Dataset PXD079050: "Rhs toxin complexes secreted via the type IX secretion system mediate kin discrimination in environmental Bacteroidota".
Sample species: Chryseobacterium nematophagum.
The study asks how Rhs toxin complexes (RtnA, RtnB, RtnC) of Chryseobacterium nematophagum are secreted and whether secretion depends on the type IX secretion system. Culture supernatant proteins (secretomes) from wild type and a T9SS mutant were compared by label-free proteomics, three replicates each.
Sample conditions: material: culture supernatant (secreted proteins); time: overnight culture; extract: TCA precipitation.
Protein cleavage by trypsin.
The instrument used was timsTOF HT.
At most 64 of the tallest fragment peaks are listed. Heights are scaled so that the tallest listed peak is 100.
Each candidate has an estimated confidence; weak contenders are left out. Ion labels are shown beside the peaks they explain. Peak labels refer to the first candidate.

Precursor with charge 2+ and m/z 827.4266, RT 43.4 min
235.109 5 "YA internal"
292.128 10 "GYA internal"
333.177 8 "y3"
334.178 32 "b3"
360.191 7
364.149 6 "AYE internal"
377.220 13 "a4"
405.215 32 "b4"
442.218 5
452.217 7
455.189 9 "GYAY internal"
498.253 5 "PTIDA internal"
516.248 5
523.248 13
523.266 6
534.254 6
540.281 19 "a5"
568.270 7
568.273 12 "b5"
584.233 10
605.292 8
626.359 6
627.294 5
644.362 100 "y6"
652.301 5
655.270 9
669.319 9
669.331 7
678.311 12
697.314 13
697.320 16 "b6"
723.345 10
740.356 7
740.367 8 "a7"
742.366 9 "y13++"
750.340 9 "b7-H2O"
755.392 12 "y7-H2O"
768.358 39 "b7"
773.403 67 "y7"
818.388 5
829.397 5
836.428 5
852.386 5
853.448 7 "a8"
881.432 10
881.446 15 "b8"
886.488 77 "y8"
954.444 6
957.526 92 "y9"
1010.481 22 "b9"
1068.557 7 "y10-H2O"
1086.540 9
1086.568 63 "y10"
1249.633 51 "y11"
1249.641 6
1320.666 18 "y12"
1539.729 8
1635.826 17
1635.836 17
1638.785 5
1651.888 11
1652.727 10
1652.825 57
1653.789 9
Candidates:
#1 LGYAYEALEPTIDAK, probability 99%
Molecular formula: C76H116N16O25
Calculated monoisotopic mass: 1652.8298 Da
Mass error: +5.4 ppm
Bonds covered: 9 of 14
Organism: Chryseobacterium nematophagum
Observed mass: 1652.839 Da
Residues whose order the peaks leave open: L1-G2, P10-I12, D13-K15